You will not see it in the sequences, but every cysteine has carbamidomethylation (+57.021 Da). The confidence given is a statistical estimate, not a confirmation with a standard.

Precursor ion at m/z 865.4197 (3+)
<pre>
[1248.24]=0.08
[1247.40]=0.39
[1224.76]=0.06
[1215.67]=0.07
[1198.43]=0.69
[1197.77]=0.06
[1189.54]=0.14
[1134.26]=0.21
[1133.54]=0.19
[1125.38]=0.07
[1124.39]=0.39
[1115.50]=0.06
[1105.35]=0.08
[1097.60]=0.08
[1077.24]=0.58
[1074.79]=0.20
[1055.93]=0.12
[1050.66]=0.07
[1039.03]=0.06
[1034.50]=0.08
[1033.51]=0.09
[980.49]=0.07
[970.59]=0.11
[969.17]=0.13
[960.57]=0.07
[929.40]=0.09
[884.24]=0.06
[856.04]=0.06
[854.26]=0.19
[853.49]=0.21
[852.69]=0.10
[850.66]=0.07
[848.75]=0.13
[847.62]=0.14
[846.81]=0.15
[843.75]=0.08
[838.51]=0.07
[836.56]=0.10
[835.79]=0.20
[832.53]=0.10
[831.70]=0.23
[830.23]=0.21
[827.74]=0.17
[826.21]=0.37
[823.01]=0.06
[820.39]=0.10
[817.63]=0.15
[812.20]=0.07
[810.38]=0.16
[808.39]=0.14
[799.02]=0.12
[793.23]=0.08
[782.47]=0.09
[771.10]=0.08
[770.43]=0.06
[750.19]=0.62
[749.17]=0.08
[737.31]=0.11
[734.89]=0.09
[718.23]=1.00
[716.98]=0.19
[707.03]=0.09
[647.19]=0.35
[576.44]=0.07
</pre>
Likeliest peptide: AQELSEW[Trp->Kynurenin]IHQLESEKFDLMEK
Chance of being right: 0.90
Error: +0.1 ppm
Explained intensity: 23%
Bond coverage: 11 of 20
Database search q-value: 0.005
Species: Mus musculus
Order taken from the database: A1-Q2, W7-I8, Q10-E12, S13-K15, D17-E20
Interpreted peaks: 734.89 is b12^2+ | 749.17 is y12^2+ | 782.47 is y6 | 817.63 is y13^2+ | 820.39 is a7 | 969.17 is y15^2+ | 980.49 is b16^2+ | 1033.51 is y16^2+ | 1077.24 is y17^2+ | 1133.54 is y18^2+ | 1198.43 is y19^2+ | 1215.67 is b20-18^2+ | 1224.76 is b20^2+

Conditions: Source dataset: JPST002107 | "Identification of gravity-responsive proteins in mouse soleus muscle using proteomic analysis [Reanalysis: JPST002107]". Sample from Mus musculus. The sample: strain: C57BL/6J; material: soleus muscle; treatment: hypergravity. Digest: trypsin. Data were collected on LTQ Orbitrap Elite. Fragment masses are of low resolution, good to about 0.5 m/z.